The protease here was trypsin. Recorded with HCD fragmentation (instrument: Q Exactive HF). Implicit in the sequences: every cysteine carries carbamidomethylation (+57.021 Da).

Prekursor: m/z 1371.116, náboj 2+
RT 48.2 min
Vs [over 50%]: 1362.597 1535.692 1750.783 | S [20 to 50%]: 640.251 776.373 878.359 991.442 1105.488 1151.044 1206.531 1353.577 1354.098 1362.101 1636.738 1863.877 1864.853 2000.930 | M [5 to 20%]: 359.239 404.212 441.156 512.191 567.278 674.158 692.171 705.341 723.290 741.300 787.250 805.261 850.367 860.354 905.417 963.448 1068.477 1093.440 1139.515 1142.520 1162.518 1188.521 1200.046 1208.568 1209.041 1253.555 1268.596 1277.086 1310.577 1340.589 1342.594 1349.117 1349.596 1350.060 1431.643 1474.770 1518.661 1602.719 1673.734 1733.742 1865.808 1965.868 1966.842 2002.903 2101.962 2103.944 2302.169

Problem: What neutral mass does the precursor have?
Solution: 2740.217 Da, found by subtracting 1.00728 from the m/z and multiplying the difference by 2.

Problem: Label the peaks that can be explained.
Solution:
  359.239 y3+
  705.341 y6+
  776.373 y7+
  905.417 y8+
  1068.477 y9+
  1139.515 y10+
  1253.555 y11+
  1310.577 y12+
  1535.692 y14+
  1636.738 y15+
  1750.783 y16+
  1863.877 y17+
  2000.930 y18+
  2101.962 y19+
  1151.044 y21++
  1277.086 y23++
  1342.594 y24++
  441.156 b4+
  512.191 b5+
  640.251 b6+
  741.300 b7+
  878.359 b8+
  991.442 b9+
  1105.488 b10+
  1206.531 b11+
  1431.643 b13+
  1602.719 b15+
  1673.734 b16+
  1965.868 b18+
  1518.661 y14-NH3+
  1733.742 y16-NH3+
  1142.520 y21-NH3++
  1200.046 y22-NH3++
  723.290 b7-H2O+
  860.354 b8-H2O+
  1188.521 b11-H2O+
  850.367 a8+
  963.448 a9+
  1362.101 prec-H2O++
  1362.597 prec-NH3++

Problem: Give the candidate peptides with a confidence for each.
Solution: GMHDAQTHLNTPQGNAYEAGCEIAR (very high)

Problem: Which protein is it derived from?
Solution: Peptidyl-prolyl cis-trans isomerase (PBR_0550, D8DZT5), residues 79 to 103.

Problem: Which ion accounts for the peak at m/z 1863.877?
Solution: That's y17+ at m/z 1863.877, in other words the last 17 residues (LNTPQGNAYEAGCEIAR), charge 1+.